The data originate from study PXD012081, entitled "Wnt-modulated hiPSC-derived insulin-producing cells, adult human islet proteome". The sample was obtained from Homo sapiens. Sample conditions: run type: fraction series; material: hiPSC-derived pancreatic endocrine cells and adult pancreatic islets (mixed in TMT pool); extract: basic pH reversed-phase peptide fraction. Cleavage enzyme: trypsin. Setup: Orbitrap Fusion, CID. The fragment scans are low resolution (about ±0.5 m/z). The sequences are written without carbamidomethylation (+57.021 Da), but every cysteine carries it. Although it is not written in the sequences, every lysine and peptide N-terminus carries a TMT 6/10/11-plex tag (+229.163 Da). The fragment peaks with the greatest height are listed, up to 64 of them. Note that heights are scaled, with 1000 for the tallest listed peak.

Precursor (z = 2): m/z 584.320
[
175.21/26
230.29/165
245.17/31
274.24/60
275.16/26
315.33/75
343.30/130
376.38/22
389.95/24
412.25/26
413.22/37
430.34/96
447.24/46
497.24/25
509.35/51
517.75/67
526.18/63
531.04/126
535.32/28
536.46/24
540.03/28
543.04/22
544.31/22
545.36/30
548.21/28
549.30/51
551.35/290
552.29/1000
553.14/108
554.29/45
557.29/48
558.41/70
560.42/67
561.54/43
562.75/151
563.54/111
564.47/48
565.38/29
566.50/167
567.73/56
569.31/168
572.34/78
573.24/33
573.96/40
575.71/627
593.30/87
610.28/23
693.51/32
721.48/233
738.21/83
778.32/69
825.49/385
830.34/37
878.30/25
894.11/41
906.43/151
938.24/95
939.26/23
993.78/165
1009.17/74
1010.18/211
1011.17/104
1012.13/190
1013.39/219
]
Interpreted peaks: 175.21: y1, 447.24: y4, 738.21: y6, 825.49: y7, 343.30: b1, 430.34: b2, 593.30: b3, 721.48: b4, 906.43: b6, 993.78: b7, 245.17: y2-NH3, 557.29: y5-H2O, 412.25: b2-H2O, 315.33: a1, 693.51: a4, 575.71: prec-H2O^2
Interpretation: LSYQGQSR
Certainty: 99%
Other possibilities: none found
Mods: only the fixed ones | Formula: C47[13C]4H83N14[15N]O16 | Calculated mass: 1166.6247 Da | Cleavages seen: 6 of 7 | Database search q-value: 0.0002 | Source protein: Specifically androgen-regulated gene protein (SARG, Q9BW04) | Order not fixed by the main ion series: G5-Q6